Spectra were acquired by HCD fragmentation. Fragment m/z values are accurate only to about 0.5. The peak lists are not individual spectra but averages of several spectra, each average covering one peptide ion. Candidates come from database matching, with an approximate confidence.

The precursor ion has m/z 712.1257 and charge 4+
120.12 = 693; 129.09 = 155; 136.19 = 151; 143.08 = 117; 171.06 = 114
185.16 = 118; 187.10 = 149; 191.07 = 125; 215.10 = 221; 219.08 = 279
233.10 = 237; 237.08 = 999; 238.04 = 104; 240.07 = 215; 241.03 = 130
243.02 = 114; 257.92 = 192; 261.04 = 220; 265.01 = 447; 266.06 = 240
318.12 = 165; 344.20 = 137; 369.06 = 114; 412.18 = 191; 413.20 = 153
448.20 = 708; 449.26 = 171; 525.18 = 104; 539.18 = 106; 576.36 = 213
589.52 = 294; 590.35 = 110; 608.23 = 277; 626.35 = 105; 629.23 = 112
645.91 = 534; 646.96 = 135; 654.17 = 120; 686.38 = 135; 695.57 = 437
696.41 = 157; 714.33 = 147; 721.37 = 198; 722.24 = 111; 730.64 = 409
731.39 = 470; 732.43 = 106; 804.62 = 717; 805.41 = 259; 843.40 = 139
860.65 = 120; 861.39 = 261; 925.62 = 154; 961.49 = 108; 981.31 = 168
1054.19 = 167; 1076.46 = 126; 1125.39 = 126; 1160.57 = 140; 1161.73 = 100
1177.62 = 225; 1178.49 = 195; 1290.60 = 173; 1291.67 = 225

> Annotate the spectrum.
448.20 is y4, 576.36 is y5, 860.65 is y7, 961.49 is y8, 1076.46 is y9, 1177.62 is y10, 589.52 is y10^2, 1290.60 is y11, 645.91 is y11^2, 695.57 is y12^2, 731.39 is y13^2, 804.62 is y14^2, 925.62 is y16^2, 1054.19 is y18^2, 1291.67 is y22^2, 265.01 is b2, 412.18 is b3, 525.18 is b4, 626.35 is b5, 1125.39 is b9, 129.09 is y1-H2O, 843.40 is y7-NH3, 1160.57 is y10-NH3, 608.23 is b5-H2O, 721.37 is b6-H2O, 237.08 is a2, 861.39 is y22^3 or y15^2, 120.12 is imm(F), 136.19 is imm(Y), 449.26 is y4 13C, 722.24 is b6-H2O 13C, 1161.73 is y10-NH3 13C, 1178.49 is y10 13C

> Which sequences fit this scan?
TYFLTIEQEIFAVLTDTFHKPGFK (confidence 99%)

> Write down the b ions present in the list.
b2, b3, b4, b5 and b9.

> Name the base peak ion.
The peak at m/z 237.08 is the ion a2, which here means the first 2 residues (TY), charge 1+, minus CO.

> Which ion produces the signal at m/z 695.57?
The peak at m/z 695.57 belongs to y12^2, i.e. the last 12 residues (VLTDTFHKPGFK), charge 2+.

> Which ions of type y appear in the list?
y4, y5, y7, y8, y9, y10, y11, y12, y13, y14, y16, y18 and y22.